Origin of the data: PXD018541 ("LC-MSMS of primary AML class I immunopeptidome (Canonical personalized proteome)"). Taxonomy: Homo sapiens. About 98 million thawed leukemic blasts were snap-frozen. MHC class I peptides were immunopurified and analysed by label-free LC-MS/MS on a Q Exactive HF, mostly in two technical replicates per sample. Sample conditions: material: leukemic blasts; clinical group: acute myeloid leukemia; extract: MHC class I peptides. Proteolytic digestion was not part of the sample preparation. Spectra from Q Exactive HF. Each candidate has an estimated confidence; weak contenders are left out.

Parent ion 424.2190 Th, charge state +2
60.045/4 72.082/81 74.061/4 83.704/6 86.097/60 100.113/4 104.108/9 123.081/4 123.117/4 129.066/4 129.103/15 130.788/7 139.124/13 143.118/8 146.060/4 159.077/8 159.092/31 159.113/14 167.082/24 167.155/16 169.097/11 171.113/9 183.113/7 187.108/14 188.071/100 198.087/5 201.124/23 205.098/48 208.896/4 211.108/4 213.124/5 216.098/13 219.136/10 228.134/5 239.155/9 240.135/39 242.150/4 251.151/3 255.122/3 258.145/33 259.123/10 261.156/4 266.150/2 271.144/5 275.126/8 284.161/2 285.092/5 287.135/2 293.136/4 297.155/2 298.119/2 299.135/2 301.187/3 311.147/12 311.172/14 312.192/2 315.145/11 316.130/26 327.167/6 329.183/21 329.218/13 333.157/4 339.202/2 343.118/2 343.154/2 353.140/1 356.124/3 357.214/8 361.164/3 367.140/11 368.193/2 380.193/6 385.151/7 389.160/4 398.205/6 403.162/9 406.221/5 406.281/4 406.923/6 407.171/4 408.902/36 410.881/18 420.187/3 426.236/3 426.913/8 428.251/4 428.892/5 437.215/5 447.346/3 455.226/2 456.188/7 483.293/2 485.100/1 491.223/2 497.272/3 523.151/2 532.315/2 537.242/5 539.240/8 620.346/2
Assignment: VSAVASQW [0.99]
Modified residues: none; Chemical formula: C38H58N10O12; Precursor error: -0.1 ppm; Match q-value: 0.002
Assignments: 60.045 Imm-S; 72.082 Imm-V; 159.092 Imm-W; 159.113 a2; 169.097 b2-18; 187.108 b2; 205.098 y1; 240.135 b3-18; 242.150 AVA internal; 258.145 b3; 287.135 ASQ internal; 315.145 y2-18; 316.130 y2-17; 329.183 SAVA internal; 329.218 a4; 333.157 y2; 339.202 b4-18; 357.214 b4; 403.162 y3-17; 420.187 y3; 428.251 b5; 491.223 y4; 497.272 b6-18